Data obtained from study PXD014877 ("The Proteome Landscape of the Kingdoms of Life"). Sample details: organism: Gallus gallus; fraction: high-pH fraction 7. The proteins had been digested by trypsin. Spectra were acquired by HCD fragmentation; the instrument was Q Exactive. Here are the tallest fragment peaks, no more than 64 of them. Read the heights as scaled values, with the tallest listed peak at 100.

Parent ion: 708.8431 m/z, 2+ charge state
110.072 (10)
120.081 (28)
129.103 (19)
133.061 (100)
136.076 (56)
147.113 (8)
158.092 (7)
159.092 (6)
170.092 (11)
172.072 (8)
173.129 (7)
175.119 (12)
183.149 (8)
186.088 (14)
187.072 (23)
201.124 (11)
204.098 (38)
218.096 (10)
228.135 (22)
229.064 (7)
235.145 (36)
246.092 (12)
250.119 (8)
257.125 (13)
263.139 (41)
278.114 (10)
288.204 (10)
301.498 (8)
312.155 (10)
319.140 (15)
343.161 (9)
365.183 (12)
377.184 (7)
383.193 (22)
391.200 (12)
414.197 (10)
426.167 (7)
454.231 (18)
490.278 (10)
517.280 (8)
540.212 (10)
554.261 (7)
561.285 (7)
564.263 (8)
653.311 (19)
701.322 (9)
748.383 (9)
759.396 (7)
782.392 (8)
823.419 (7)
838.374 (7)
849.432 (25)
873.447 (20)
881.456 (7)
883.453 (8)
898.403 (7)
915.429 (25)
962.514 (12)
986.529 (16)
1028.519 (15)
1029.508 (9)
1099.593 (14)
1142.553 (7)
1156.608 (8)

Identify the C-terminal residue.
That is asparagine (N).

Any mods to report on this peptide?
No.

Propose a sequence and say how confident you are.
VYINYFDINAAN 99%

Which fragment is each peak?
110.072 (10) ?
120.081 (28) imm. F
129.103 (19) ?
133.061 (100) y1
136.076 (56) imm. Y
147.113 (8) ?
158.092 (7) ?
159.092 (6) ?
170.092 (11) ?
172.072 (8) ?
173.129 (7) ?
175.119 (12) ?
183.149 (8) ?
186.088 (14) y2-H2O
187.072 (23) y2-NH3
201.124 (11) ?
204.098 (38) y2
218.096 (10) ?
228.135 (22) int(IN)
229.064 (7) ?
235.145 (36) a2
246.092 (12) ?
250.119 (8) int(NY-CO)
257.125 (13) y3-H2O
263.139 (41) b2
278.114 (10) int(NY)
288.204 (10) ?
301.498 (8) ?
312.155 (10) ?
319.140 (15) ?
343.161 (9) int(DIN)
365.183 (12) ?
377.184 (7) ?
383.193 (22) ?
391.200 (12) int(YIN)
414.197 (10) int(DINA)
426.167 (7) int(YFD)
454.231 (18) ?
490.278 (10) ?
517.280 (8) ?
540.212 (10) int(NYFD)
554.261 (7) int(YINY)
561.285 (7) ?
564.263 (8) ?
653.311 (19) ?
701.322 (9) ?
748.383 (9) ?
759.396 (7) ?
782.392 (8) b6-H2O
823.419 (7) ?
838.374 (7) ?
849.432 (25) ?
873.447 (20) ?
881.456 (7) ?
883.453 (8) ?
898.403 (7) b7-NH3
915.429 (25) b7
962.514 (12) ?
986.529 (16) ?
1028.519 (15) b8
1029.508 (9) ?
1099.593 (14) ?
1142.553 (7) b9
1156.608 (8) ?

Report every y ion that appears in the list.
y1 and y2.